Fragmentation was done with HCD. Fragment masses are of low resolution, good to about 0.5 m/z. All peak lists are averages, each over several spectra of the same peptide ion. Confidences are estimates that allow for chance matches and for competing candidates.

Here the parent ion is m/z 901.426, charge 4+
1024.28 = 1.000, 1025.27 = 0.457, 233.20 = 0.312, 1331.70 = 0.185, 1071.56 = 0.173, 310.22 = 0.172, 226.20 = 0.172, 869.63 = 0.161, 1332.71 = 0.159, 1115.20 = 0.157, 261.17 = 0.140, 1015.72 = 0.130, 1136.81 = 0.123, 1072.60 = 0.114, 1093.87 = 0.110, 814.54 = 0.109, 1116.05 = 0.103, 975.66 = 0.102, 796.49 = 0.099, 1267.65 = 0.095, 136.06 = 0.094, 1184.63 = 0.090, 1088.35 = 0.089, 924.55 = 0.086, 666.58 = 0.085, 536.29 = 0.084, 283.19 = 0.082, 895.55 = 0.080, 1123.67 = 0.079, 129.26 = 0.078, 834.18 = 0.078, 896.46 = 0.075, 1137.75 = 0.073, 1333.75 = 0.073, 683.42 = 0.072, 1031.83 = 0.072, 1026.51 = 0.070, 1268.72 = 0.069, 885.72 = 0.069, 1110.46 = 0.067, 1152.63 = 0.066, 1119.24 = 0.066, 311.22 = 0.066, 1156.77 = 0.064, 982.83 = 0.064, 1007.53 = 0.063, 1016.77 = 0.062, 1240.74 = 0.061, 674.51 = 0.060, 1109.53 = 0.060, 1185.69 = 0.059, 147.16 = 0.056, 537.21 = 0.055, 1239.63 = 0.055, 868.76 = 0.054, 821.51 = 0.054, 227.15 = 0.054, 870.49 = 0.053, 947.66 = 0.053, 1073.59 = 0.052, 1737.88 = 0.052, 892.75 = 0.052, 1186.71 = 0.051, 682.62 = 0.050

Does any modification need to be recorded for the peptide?
Yes, namely carbamidomethylation on C8 and oxidation on M10.

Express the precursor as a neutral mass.
It comes to 3601.675 Da, via (m/z − 1.00728) × 4.

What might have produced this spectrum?
FLSYFRPC(cam)IM(ox)PQPGGVASGFNHVEVNEQDYK (prob. 0.99)

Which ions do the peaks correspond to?
136.06 (imm Y), 147.16 (y1), 233.20 (a2), 261.17 (b2), 310.22 (y2), 536.29 (y4-NH3 or b8++), 666.58 (b10++), 796.49 (b6-H2O or y6), 814.54 (b6), 895.55 (y7), 975.66 (y18++), 982.83 (y26+++), 1007.53 (y8-NH3), 1024.28 (y19++), 1071.56 (b8), 1072.60 (b8 iso1), 1088.35 (y20++), 1115.20 (b20++ or y29+++), 1123.67 (y9), 1136.81 (y21++), 1184.63 (b9), 1185.69 (b9 iso1), 1240.74 (b22++), 1331.70 (b10), 1332.71 (b10 iso1)

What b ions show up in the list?
b2, b6, b8, b9, b10 and b22.

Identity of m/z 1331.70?
m/z 1331.70 is labelled b10, which refers to the first 10 residues (FLSYFRPCIM), charge 1+.

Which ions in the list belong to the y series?
y1, y2, y7, y9, y18, y19, y20, y21 and y26.